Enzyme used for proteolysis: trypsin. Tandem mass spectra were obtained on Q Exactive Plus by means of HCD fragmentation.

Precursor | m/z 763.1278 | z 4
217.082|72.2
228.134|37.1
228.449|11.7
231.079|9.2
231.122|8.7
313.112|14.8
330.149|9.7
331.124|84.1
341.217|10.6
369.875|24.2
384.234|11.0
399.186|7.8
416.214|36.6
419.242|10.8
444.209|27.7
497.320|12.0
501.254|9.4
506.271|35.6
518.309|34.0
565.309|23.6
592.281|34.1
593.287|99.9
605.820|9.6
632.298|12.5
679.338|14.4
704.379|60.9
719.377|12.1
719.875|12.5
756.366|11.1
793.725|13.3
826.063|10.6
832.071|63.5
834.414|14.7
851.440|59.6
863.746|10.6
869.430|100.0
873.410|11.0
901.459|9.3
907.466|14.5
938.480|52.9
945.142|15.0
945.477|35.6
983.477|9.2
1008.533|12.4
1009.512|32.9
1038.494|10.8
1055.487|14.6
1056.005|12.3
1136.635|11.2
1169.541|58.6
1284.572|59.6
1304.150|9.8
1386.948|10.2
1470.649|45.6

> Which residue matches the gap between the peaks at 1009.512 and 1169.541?
The gap comes to 160.029. The residue that fits is cysteine (C) with carbamidomethylation, residue mass 160.031.

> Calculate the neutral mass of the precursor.
Result 3048.482 Da; calc: (m/z − 1.00728) × 4.

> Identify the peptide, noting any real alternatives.
TDNILNIRPPSETKWDC[Carbamidomethyl]ASFGEVMLR (prob. 99%)

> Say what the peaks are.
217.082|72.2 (b2)
228.134|37.1 (NI internal)
228.449|11.7 (?)
231.079|9.2 (?)
231.122|8.7 (?)
313.112|14.8 (b3-H2O)
330.149|9.7 (?)
331.124|84.1 (b3)
341.217|10.6 (NIL internal)
369.875|24.2 (?)
384.234|11.0 (NIR internal)
399.186|7.8 (?)
416.214|36.6 (a4)
419.242|10.8 (y3)
444.209|27.7 (b4)
497.320|12.0 (LNIR internal)
501.254|9.4 (?)
506.271|35.6 (?)
518.309|34.0 (y4)
565.309|23.6 (?)
592.281|34.1 (?)
593.287|99.9 (?)
605.820|9.6 (?)
632.298|12.5 (?)
679.338|14.4 (?)
704.379|60.9 (y6)
719.377|12.1 (?)
719.875|12.5 (?)
756.366|11.1 (?)
793.725|13.3 (y20+++)
826.063|10.6 (?)
832.071|63.5 (?)
834.414|14.7 (y7-NH3)
851.440|59.6 (y7)
863.746|10.6 (?)
869.430|100.0 (y22+++)
873.410|11.0 (?)
901.459|9.3 (?)
907.466|14.5 (?)
938.480|52.9 (y8)
945.142|15.0 (y24+++)
945.477|35.6 (y24+++ isotope)
983.477|9.2 (y25+++)
1008.533|12.4 (?)
1009.512|32.9 (y9)
1038.494|10.8 (?)
1055.487|14.6 (y18++)
1056.005|12.3 (?)
1136.635|11.2 (?)
1169.541|58.6 (y10)
1284.572|59.6 (y11)
1304.150|9.8 (?)
1386.948|10.2 (?)
1470.649|45.6 (y12)

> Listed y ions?
y3, y4, y6, y7, y8, y9, y10, y11, y12, y18, y20, y22, y24 and y25.

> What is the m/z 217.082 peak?
m/z 217.082 is labelled b2, which refers to the first 2 residues (TD), charge 1+.